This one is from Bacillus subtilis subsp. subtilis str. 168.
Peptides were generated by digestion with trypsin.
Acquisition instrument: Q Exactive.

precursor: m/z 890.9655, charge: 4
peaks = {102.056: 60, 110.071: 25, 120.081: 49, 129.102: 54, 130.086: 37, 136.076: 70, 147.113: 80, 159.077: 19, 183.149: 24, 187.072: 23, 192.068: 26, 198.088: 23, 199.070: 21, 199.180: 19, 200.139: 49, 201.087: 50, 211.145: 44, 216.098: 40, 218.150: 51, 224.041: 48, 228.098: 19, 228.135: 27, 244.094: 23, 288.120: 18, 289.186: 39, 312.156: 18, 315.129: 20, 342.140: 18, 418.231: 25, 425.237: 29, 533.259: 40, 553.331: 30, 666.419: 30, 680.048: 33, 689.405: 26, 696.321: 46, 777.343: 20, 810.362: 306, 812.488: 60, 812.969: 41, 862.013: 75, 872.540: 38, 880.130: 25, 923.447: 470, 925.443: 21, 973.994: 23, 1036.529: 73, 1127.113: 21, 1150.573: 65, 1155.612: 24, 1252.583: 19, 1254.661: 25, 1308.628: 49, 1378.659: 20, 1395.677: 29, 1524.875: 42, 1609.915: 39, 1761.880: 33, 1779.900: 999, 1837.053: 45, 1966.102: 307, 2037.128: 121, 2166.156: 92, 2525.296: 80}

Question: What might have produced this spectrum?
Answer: IPVDKLPHLQHVFVVGGEAESGTNIINYDEAAK [secure, 99%]

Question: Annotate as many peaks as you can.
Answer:
102.056  imm E
110.071  imm H
120.081  imm F
129.102  y1-H2O+
130.086  y1-NH3+
136.076  imm Y
147.113  y1+
159.077  int GT
183.149  a2+
187.072  int GE
198.088  int TN-H2O
200.139  y2-H2O+
201.087  int EA
211.145  b2+
216.098  int TN
218.150  y2+
228.135  int NI
244.094  int GGE
288.120  int AES
289.186  y3+
312.156  int PVD
315.129  int GGEA
418.231  y4+
425.237  b4+
533.259  y5+
553.331  b5+
666.419  b6+
689.405  b12++
696.321  y6+
810.362  y7+
862.013  b15++
880.130  b25+++
923.447  y8+
1036.529  y9+
1127.113  b21++
1150.573  y10+
1155.612  b22++
1254.661  b24-NH3++
1308.628  y12+
1378.659  y13-NH3+
1395.677  y13+
1524.875  b13+
1837.053  b17+
1966.102  b18+
2037.128  b19+
2166.156  b20+
2525.296  b24+

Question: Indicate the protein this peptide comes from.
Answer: Acetyl-coenzyme A synthetase (acsA, P39062), residues 160 to 192.